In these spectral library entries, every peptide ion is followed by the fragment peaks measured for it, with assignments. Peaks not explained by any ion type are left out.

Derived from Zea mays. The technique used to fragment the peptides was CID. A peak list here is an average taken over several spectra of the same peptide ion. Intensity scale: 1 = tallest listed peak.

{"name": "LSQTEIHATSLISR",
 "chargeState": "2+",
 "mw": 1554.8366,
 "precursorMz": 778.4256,
 "peaks": [[311.164,0.16,"b3-H2O"],[430.222,0.08,"b4"],[531.266,0.19,"a5"],[559.266,0.24,"b5"],[575.347,0.16,"y5"],[614.333,0.19,"y11++"],[654.341,0.08,"b6-H2O"],[669.346,0.17,"y12-H2O++"],[669.847,0.22,"y12-NH3++"],[672.342,0.14,"b6"],[676.391,0.43,"y6"],[678.355,0.31,"y12++"],[721.871,0.43,"y13++"],[747.426,0.83,"y7"],[769.411,0.58,"precursor-H2O++"],[781.400,0.10,"a7"],[809.406,0.29,"b7"],[880.443,0.18,"b8"],[884.483,1.00,"y8"],[981.500,0.10,"b9"],[997.565,0.32,"y9"],[1126.605,0.23,"y10"],[1227.651,0.11,"y11"]]}
How sure: 0.99

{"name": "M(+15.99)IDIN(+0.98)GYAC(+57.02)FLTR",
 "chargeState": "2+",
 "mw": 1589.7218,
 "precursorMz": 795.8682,
 "peaks": [[233.127,0.21,"a2"],[312.146,0.08,"b3-CH4SO"],[376.146,0.44,"b3"],[461.238,0.16,"a4"],[489.233,0.35,"b4"],[536.305,0.10,"y4"],[661.280,0.05,"b6"],[696.330,0.26,"y5"],[763.859,0.13,"precursor-CH4SO++"],[764.358,0.21,"precursor-CH4SO++ isotope"],[764.850,0.10,"precursor-CH4SO++ 2nd isotope"],[767.376,0.16,"y6"],[787.342,0.10,"precursor-NH3++"],[806.334,0.07,"b7-H2O"],[987.472,0.14,"y8"],[988.464,0.16,"y8 isotope"],[1102.481,1.00,"y9"],[1330.591,0.31,"y11"]]}
How sure: 0.99

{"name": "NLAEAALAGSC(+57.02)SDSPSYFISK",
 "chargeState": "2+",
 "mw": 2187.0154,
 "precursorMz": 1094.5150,
 "peaks": [[494.291,0.21,"y4"],[499.244,0.39,"b5"],[570.280,1.00,"b6"],[657.350,0.21,"y5"],[666.334,0.24,"b7-NH3"],[683.361,0.89,"b7"],[737.377,0.36,"b8-NH3"],[754.399,0.76,"b8"],[811.420,0.41,"b9"],[841.435,0.45,"y7"],[1130.521,0.18,"y10"],[1290.553,0.16,"y11"],[1377.585,0.14,"y12"],[1434.601,0.33,"y13"],[1505.634,0.14,"y14"]]}
How sure: 0.99

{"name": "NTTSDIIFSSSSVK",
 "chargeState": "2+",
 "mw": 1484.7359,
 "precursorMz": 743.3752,
 "peaks": [[203.098,0.07,"int. TT"],[216.093,0.09,"b2"],[417.190,0.13,"int. TSDI"],[420.235,0.23,"y4"],[502.166,0.14,"b5-NH3"],[507.263,0.14,"y5"],[519.196,0.34,"b5"],[594.297,0.37,"y6"],[614.271,0.14,"b6-H2O"],[615.250,0.20,"b6-NH3"],[632.286,0.22,"b6"],[723.357,0.08,"y7-H2O"],[724.333,0.13,"y7-NH3"],[727.347,0.25,"b7-H2O"],[734.860,0.36,"precursor-NH3++"],[741.367,0.98,"y7"],[745.369,0.29,"b7"],[854.447,1.00,"y8"],[967.532,0.41,"y9"],[1082.565,0.23,"y10"],[1169.585,0.25,"y11"],[1270.629,0.36,"y12"]]}
How sure: 0.99

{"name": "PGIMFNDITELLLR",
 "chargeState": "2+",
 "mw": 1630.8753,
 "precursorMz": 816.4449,
 "peaks": [[268.159,0.43,"b3"],[288.199,0.12,"y2"],[302.146,0.11,"int. GIM"],[399.200,0.57,"b4"],[401.280,0.28,"y3"],[514.364,0.26,"y4"],[518.270,0.28,"a5"],[546.266,0.58,"b5"],[643.281,0.16,"b6-NH3"],[643.406,0.24,"y5"],[660.309,0.24,"b6"],[744.453,1.00,"y6"],[775.336,0.42,"b7"],[807.433,0.13,"precursor-H2O++"],[807.929,0.32,"precursor-NH3++"],[857.534,0.61,"y7"],[888.415,0.21,"b8"],[972.560,0.62,"y8"],[1086.604,0.92,"y9"],[1118.496,0.08,"b10"],[1233.673,0.62,"y10"],[1364.715,0.30,"y11"]]}
How sure: 0.99